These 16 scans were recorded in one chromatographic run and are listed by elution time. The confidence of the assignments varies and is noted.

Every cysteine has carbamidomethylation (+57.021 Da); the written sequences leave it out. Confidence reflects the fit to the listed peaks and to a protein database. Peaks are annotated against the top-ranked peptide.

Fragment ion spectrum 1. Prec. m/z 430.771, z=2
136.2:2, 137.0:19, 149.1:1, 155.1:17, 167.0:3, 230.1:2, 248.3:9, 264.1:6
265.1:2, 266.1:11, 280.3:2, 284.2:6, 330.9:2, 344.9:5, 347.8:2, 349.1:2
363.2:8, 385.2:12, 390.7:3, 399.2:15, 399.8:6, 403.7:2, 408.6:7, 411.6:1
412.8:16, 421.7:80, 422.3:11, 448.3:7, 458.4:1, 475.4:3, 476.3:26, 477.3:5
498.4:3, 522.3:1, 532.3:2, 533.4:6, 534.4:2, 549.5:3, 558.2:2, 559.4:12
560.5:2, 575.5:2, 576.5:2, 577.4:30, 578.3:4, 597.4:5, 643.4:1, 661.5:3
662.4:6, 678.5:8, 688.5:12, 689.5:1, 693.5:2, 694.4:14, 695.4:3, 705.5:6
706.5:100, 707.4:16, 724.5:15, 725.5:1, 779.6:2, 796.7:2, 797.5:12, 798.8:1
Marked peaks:
y1 +K[Label:13C(6)15N(2)]	155.1
y2 +E	284.2
y3 +T	385.2
y4 +I	498.4
y5 +V	597.4
y6 +P	694.4
b2 +R[Label:13C(6)15N(4)]P	264.1
b3 +V	363.2
b4 +I	476.3
b5 +T	577.4
b6 +E	706.5
y2-H2O	266.1
b5-H2O	559.4
b6-H2O	688.5
a4	448.3
p-H2O(2+)	421.7
b4+i	477.3
b5-H2O+i	560.5
b5+i	578.3
y6+i	695.4
b6+i	707.4
Proposed peptide: R[Label:13C(6)15N(4)]PVITEK[Label:13C(6)15N(2)]
Estimated probability: 0.99
Alternatives: none in contention
Backbone bonds with an ion: 6 of 6
Source protein: Large ribosomal subunit protein uL23 (rplW, A6QJ90)
Protein positions: 9-15

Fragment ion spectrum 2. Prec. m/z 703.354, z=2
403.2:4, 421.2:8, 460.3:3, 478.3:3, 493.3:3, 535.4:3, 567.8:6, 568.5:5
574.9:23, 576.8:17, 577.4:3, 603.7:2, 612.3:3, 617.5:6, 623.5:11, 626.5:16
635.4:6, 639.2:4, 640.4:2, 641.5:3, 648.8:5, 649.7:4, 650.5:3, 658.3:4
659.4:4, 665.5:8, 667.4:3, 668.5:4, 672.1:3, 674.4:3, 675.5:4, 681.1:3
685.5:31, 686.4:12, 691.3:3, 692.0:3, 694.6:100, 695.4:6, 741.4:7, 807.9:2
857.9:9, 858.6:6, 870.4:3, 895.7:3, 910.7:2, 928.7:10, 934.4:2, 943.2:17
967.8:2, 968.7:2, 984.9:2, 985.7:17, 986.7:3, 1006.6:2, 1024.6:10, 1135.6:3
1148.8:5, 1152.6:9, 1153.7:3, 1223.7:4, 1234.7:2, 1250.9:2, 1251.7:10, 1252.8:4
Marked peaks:
y5	568.5
y6 +P	665.5
y8 +PR[Label:13C(6)15N(4)]	928.7
y9 +G	985.7
y10 +Y	1148.8
y10(2+)	574.9
y11(2+) +P	623.5
b3 +CPY	421.2
b4 +G	478.3
b6 +PR[Label:13C(6)15N(4)]	741.4
b8 +PG	895.7
b9 +E	1024.6
b10 +Q	1152.6
b11 +V	1251.7
b11(2+)	626.5
y8-H2O	910.7
b3-H2O	403.2
b4-H2O	460.3
b9-H2O	1006.6
b10-NH3	1135.6
b11-NH3	1234.7
a11	1223.7
p-H2O(2+)	694.6
y9+i	986.7
b10+i	1153.7
b11+i	1252.8
Proposed peptide: CPYGPR[Label:13C(6)15N(4)]PGEQVK[Label:13C(6)15N(2)]
Estimated probability: 0.99
Alternatives: none in contention
Backbone bonds with an ion: 10 of 11
Source protein: Glutamate racemase (murI, A6QG53)
Protein positions: 39-50

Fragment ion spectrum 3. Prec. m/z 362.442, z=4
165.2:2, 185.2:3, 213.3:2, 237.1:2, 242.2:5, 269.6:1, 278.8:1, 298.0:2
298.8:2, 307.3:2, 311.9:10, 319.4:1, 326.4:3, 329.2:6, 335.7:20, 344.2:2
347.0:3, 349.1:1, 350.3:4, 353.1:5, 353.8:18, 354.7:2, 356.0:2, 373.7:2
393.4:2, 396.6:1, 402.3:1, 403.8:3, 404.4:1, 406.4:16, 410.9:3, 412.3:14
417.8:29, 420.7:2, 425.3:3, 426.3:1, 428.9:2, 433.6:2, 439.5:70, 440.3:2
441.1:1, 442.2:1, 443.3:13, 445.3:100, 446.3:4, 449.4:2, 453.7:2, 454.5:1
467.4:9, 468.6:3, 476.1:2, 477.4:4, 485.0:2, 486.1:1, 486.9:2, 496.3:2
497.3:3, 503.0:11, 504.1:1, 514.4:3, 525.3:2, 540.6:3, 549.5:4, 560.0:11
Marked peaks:
y2 +GR[Label:13C(6)15N(4)]	242.2
y3 +S	329.2
y4 +N	443.3
y5 +A	514.4
y8(2+) +FHV	449.4
y10(2+) +EA	549.5
y11(3+) +H	412.3
y12(3+) +V	445.3
b3 +IVH	350.3
b7(2+)	417.8
b8(2+) +V	467.4
b8(3+)	311.9
b9(2+) +A	503.0
b9(3+)	335.7
b10(2+) +N	560.0
Proposed peptide: IVHEAFHVANSGR[Label:13C(6)15N(4)]
Estimated probability: 0.99
Alternatives: none in contention
Backbone bonds with an ion: 9 of 12
Source protein: Acetolactate synthase (ilvB, A0A0H3K9N7)
Protein positions: 171-183

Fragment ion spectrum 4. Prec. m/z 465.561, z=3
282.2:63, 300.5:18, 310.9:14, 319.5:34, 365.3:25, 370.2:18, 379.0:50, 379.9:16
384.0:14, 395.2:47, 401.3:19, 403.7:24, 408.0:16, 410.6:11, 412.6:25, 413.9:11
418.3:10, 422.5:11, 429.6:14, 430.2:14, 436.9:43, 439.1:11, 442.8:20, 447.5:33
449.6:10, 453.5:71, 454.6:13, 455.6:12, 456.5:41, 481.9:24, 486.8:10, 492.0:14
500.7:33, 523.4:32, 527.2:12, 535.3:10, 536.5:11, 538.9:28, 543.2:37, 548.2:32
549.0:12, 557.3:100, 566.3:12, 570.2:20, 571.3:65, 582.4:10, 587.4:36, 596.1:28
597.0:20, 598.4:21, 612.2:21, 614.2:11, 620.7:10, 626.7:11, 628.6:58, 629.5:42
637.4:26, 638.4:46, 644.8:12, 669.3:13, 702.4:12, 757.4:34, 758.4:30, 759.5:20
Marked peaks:
y2 +PR[Label:13C(6)15N(4)]	282.2
y3 +I	395.2
y4 +Q	523.4
y5 +D	638.4
y12(2+)	669.3
b6	571.3
b8 +GE	757.4
b8(2+)	379.0
b9(2+) +D	436.9
b10(2+) +Q	500.7
b11(2+) +I	557.3
Proposed peptide: GHGGYVGEDQIPR[Label:13C(6)15N(4)]
Estimated probability: 0.99
Alternatives: none in contention
Backbone bonds with an ion: 6 of 12
Source protein: 1,4-dihydroxy-2-naphthoyl-CoA synthase (menB, Q99V48)
Protein positions: 81-93

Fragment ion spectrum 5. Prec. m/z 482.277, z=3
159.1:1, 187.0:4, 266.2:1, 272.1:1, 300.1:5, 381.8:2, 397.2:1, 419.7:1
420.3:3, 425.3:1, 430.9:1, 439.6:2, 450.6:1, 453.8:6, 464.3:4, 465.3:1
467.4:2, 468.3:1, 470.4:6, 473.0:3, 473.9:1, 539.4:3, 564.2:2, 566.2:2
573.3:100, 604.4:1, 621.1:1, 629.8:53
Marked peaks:
y5	539.4
y10(2+)	573.3
y11(2+) +I	629.8
y11(3+)	420.3
b2 +GE	187.0
b3 +I	300.1
b8(2+)	453.8
Proposed peptide: GEIPR[Label:13C(6)15N(4)]EDVATVLK[Label:13C(6)15N(2)]
Estimated probability: 0.45
Alternatives: GEIPR[Label:13C(6)15N(4)]EDVATVIK[Label:13C(6)15N(2)], 0.45
The I/L forms fit the peaks equally well.

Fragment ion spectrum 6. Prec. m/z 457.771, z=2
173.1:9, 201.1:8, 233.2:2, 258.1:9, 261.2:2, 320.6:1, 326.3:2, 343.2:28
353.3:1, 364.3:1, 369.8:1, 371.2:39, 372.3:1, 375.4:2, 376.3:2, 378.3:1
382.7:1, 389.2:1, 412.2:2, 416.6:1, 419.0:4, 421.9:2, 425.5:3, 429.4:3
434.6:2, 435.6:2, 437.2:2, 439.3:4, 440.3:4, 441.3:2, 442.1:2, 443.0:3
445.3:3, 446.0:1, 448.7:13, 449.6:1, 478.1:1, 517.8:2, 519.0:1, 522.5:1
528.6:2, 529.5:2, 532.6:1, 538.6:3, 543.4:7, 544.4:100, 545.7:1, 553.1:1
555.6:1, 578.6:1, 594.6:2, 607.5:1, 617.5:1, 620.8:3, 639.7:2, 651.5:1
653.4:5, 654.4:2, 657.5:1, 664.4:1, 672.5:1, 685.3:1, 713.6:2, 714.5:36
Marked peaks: -
Proposed peptide: no peptide assigned

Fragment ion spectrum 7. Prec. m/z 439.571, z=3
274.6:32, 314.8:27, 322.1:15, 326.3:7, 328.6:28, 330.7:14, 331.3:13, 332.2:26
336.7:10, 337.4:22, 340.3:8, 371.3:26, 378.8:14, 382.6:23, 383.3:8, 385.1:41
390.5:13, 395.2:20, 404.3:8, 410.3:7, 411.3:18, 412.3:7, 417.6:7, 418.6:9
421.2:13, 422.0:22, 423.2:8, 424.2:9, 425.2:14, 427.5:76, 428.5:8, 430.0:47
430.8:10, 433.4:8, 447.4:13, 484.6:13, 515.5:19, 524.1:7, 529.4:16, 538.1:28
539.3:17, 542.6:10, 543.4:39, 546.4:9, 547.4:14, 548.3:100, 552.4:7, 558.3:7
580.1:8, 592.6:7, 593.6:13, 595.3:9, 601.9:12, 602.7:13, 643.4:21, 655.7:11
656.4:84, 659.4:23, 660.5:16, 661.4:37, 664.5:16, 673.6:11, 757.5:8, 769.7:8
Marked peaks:
y2 +FR[Label:13C(6)15N(4)]	332.2
y3 +D	447.4
y4 +T	548.3
y4(2+)	274.6
y5 +I	661.4
y5(2+)	331.3
b4	543.4
b5 +L	656.4
b6(2+) +I	385.1
y9-H2O(2+)	592.6
Proposed peptide: DK[Label:13C(6)15N(2)]QYLITDFR[Label:13C(6)15N(4)]
Estimated probability: 0.95
Alternatives: none in contention
Backbone bonds with an ion: 5 of 9
Source protein: Proline dipeptidase (NWMN_1434, A0A0H3KCW8)
Protein positions: 45-54

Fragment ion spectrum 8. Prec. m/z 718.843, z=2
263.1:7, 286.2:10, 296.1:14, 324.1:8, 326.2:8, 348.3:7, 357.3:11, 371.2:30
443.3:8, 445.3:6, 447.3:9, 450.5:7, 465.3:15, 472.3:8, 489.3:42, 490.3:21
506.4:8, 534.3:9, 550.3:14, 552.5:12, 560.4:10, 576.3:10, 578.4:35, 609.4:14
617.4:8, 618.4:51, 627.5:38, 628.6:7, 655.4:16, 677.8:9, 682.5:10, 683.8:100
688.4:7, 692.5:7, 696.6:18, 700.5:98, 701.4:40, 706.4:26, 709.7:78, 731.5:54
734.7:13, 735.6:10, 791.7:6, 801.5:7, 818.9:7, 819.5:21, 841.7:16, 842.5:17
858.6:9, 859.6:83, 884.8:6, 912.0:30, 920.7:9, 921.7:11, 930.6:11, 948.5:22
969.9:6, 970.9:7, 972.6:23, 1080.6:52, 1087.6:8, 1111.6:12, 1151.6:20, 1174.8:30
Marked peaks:
y3 +NGK[Label:13C(6)15N(2)]	326.2
y4 +Y	489.3
y5 +E	618.4
y6 +L	731.5
y7 +Q	859.6
y8 +I	972.6
y9 +D	1087.6
y10 +S	1174.8
b2 +FD	263.1
b4 +SD	465.3
b5 +I	578.4
b6 +Q	706.4
b7 +L	819.5
b8 +E	948.5
b9 +Y	1111.6
y7-NH3	842.5
b4-H2O	447.3
b6-H2O	688.4
b7-H2O	801.5
b8-H2O	930.6
a5	550.3
p-H2O(2+)	709.7
Proposed peptide: FDSDIQLEYNGK[Label:13C(6)15N(2)]
Estimated probability: 0.99
Alternatives: none in contention
Backbone bonds with an ion: 8 of 11

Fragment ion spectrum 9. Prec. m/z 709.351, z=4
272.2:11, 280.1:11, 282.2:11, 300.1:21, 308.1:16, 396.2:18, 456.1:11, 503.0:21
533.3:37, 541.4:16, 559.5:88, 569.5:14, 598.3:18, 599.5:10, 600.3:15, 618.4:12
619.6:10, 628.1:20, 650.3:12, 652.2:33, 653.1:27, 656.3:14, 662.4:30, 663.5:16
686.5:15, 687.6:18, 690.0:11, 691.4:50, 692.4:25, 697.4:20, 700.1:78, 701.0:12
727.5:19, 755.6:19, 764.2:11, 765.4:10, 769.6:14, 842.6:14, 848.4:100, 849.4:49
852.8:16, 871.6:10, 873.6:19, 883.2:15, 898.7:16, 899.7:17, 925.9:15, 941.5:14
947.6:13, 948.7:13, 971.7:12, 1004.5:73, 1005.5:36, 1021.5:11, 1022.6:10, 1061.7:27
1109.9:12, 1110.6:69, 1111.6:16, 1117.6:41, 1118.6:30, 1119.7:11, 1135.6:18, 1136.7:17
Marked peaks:
y5	600.3
b3 +GLE	300.1
b14(2+)	883.2
b18(2+)	1061.7
b3-H2O	282.2
a3 or y4(2+)	272.2
y15(2+) or y7	842.6
Proposed peptide: GLEYEEK[Label:13C(6)15N(2)]R[Label:13C(6)15N(4)]QEEELLNGGEIGQETR[Label:13C(6)15N(4)]
Estimated probability: 0.35
Alternatives: none in contention

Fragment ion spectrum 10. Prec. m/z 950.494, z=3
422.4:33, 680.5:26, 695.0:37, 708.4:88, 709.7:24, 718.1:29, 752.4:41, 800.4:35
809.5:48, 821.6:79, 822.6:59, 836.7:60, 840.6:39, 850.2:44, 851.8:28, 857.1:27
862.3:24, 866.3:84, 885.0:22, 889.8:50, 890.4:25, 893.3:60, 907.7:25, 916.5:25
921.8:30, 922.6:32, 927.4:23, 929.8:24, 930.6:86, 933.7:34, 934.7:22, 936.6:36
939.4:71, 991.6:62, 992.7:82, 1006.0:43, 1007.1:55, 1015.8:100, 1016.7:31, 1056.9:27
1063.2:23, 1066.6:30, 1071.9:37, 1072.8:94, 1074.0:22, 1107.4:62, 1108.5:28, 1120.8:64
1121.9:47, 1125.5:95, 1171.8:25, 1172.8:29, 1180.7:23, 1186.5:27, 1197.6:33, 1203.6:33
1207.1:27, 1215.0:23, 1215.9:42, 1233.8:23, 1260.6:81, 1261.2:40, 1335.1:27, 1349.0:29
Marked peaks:
y4	422.4
y7 +AQS	708.4
y8 +L	821.6
y10 +GI	991.6
y11 +E	1120.8
y12 +L	1233.8
b11	1066.6
b18(2+)	929.8
b21(2+) +GIL	1071.9
b22(2+) +A	1107.4
b24(2+) +QS	1215.0
b9 or y25(3+)	840.6
y11+i	1121.9
Proposed peptide: SPFGGGVHTPELHADNLEGILAQSPGLK[Label:13C(6)15N(2)]
Estimated probability: 0.90
Alternatives: none in contention
Backbone bonds with an ion: 8 of 27

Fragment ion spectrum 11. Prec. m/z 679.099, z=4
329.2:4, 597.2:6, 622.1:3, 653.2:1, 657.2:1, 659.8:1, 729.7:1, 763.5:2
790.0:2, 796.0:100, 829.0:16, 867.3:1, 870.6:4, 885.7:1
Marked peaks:
y20(3+)	763.5
y21(3+) +P	796.0
y22(3+) +V	829.0
b3 +NDV	329.2
Proposed peptide: NDVPTFAICHGPQILIDTDDLK[Label:13C(6)15N(2)]GR[Label:13C(6)15N(4)]
Estimated probability: 0.85
Alternatives: none in contention
Backbone bonds with an ion: 3 of 23
Source protein: Uncharacterized protein SAV1875 (SAV1875, P0A0K0)
Protein positions: 97-120

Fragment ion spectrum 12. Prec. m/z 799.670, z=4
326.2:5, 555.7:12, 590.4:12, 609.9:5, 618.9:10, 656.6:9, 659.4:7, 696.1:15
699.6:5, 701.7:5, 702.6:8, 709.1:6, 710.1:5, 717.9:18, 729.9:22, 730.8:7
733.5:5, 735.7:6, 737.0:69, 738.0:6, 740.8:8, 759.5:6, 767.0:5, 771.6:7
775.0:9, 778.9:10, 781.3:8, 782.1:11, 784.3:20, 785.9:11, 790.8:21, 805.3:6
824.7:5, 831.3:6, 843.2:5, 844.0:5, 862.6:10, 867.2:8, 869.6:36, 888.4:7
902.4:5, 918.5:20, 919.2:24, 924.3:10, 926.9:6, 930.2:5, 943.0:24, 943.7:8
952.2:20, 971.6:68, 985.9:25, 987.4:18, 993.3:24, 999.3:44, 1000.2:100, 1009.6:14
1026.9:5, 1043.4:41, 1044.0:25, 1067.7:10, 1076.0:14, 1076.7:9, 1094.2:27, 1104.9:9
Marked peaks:
y15(2+)	869.6
y16(2+) +F	943.0
y17(2+) +G	971.6
y18(2+) +G	1000.2
y19(2+) +S	1043.4
y20(2+) +T	1094.2
y21(3+) +F	778.9
y27(3+)	999.3
b7	733.5
b8 +E	862.6
b9 +F	1009.6
b13(2+)	656.6
b16(2+) +FEP	843.2
y6-H2O	659.4
a6 or b11-H2O(2+)	590.4
b14(2+) or y20(3+)	729.9
Proposed peptide: TVAK[Label:13C(6)15N(2)]PIDEFTSGGFEPILTESYQADK[Label:13C(6)15N(2)]VTK[Label:13C(6)15N(2)]
Estimated probability: 0.98
Alternatives: none in contention
Backbone bonds with an ion: 10 of 28
Source protein: 2-oxoglutarate dehydrogenase E1 component (odhA, A6QGW6)
Protein positions: 787-815

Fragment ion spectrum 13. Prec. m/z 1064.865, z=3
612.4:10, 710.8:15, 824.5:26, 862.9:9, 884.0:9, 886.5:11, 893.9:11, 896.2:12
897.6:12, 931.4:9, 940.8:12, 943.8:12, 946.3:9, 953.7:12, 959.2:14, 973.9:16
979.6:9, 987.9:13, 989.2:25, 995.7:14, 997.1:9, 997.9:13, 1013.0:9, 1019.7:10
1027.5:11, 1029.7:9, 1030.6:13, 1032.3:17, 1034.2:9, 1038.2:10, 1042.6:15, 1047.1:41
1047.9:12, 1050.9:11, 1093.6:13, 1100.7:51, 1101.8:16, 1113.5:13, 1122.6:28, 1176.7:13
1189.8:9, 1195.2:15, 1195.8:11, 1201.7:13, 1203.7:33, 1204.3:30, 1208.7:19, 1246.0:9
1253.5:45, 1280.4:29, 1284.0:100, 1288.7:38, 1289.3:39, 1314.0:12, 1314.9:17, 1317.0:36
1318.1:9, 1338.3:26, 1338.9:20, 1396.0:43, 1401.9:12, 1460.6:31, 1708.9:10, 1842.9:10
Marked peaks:
y5	612.4
y7 +IV	824.5
y8 +E	953.7
y9 +F	1100.7
y20(2+)	1203.7
y21(2+) +V	1253.5
y22(2+) +A	1288.7
y23(2+) +V	1338.3
y24(2+) +D	1396.0
y25(2+) +E	1460.6
y25(3+)	973.9
b10	1201.7
b16(2+)	940.8
b18(2+) +NV	1047.1
b18-H2O(2+)	1038.2
y9+i	1101.8
Proposed peptide: LCEDVAVYNHQIEK[Label:13C(6)15N(2)]GDNVFEIVNEAIR[Label:13C(6)15N(4)]
Estimated probability: 0.99
Alternatives: none in contention
Backbone bonds with an ion: 12 of 26
Source protein: Pyruvate oxidase (poxB, A0A0H3KIX5)
Protein positions: 122-148

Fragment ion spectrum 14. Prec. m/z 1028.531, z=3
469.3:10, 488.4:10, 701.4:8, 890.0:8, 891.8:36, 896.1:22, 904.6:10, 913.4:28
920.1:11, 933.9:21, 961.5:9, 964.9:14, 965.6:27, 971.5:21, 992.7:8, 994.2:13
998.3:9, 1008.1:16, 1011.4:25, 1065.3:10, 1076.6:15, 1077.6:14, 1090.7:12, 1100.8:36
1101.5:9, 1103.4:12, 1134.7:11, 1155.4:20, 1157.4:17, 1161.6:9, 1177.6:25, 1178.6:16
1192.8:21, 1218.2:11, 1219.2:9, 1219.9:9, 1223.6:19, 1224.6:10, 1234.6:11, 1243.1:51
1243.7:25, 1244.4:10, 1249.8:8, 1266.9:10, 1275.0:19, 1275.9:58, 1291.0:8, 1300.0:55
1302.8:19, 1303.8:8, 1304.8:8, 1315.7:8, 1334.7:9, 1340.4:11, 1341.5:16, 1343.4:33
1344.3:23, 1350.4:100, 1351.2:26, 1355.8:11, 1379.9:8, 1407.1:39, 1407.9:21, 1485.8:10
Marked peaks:
y9	1090.7
y10 +S	1177.6
y15(2+)	891.8
y18(2+) +IYF	1103.4
y22(2+)	1343.4
y22(3+)	896.1
b9	992.7
b11 +YF	1302.8
b22(2+)	1275.9
y22-H2O(3+)	890.0
b23-H2O(2+)	1340.4
y23(3+) or b24(3+)	933.9
b20(2+) or b10	1155.4
y10+i	1178.6
b11+i	1303.8
Proposed peptide: TALLK[Label:13C(6)15N(2)]DNDIYFPEELK[Label:13C(6)15N(2)]SAEDQLFTMK[Label:13C(6)15N(2)]
Estimated probability: 0.90
Alternatives: none in contention
Backbone bonds with an ion: 7 of 25
Source protein: Poly(ribitol-phosphate) beta-N-acetylglucosaminyltransferase TarS (tarS, A0A0H3JPC6)
Protein positions: 160-185

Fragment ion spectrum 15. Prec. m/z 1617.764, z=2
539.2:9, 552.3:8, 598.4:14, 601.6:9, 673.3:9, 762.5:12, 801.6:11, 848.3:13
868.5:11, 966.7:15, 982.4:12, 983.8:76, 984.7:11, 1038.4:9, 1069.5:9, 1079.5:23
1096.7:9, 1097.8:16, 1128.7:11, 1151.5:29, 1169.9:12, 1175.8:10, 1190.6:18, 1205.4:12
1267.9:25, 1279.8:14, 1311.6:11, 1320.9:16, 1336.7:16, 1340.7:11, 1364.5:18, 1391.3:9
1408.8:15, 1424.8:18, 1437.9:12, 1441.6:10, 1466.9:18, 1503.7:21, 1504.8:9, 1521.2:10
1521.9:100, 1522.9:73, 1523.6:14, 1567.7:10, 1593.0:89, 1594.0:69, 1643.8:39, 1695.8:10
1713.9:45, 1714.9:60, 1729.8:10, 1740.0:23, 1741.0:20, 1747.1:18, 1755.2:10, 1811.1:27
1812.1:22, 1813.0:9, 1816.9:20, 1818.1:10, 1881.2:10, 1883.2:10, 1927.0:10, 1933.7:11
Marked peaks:
y5	601.6
y9	983.8
y14	1521.9
y15 +A	1593.0
y16 +F	1740.0
y17 +A	1811.1
b15	1713.9
y8-H2O	868.5
y9-NH3	966.7
b9-NH3	1079.5
b11-NH3	1336.7
b15-H2O	1695.8
y10 or b9	1096.7
b12 or y13	1424.8
y9+i	984.7
y14+i	1522.9
y15+i	1594.0
y16+i	1741.0
y17+i	1812.1
Proposed peptide: NPDNYFMDVEQAAFAPTNIIPGLDFSPDK[Label:13C(6)15N(2)]
Estimated probability: 0.90
Alternatives: none in contention
Backbone bonds with an ion: 6 of 28
Source protein: Catalase (katA, Q99UE2)
Protein positions: 302-330

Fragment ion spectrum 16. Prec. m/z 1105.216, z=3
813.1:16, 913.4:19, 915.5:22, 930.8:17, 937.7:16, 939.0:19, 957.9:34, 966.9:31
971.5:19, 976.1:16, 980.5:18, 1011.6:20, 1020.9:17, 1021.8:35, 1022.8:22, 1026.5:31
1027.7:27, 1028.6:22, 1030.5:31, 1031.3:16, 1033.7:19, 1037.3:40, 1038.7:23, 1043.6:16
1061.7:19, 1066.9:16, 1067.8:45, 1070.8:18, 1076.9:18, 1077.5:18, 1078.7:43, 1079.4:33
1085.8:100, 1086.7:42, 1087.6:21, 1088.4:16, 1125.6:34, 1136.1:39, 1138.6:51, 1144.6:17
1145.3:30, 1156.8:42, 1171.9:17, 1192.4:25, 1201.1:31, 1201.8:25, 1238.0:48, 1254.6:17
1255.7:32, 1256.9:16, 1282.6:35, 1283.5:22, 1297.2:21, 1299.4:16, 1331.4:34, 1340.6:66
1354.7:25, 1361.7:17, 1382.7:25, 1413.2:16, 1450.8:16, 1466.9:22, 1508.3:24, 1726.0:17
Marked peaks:
y9	915.5
y11 +GL	1085.8
y12 +A	1156.8
y13 +V	1255.7
y19(2+)	966.9
y22(2+) +VEQ	1144.6
y23(2+) +L	1201.1
y24(2+) +Y	1282.6
y25(2+) +D	1340.6
b8	913.4
b9 +L	1026.5
b10 +V	1125.6
b11 +E	1254.6
b12 +Q	1382.7
b17(2+)	980.5
b19(2+) +VV	1079.4
y10-NH3	1011.6
b17-H2O(2+)	971.5
b19-H2O(2+)	1070.8
y14 or a12	1354.7
y11+i	1086.7
y13+i	1256.9
Proposed peptide: DALDGYDYLVEQGYDEIVVAGLSLGGDFALK[Label:13C(6)15N(2)]
Estimated probability: 0.90
Alternatives: none in contention
Backbone bonds with an ion: 12 of 30
Source protein: Carboxylesterase (NWMN_0748, A0A0H3K7L4)
Protein positions: 71-101

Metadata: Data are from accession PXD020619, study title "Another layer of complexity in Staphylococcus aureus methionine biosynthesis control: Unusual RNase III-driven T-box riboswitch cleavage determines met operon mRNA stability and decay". The analysed material came from Staphylococcus aureus subsp. aureus str. Newman. Digestion enzyme: trypsin. Fragment ions were generated by CID. Expect fragment mass errors of up to 0.5 m/z.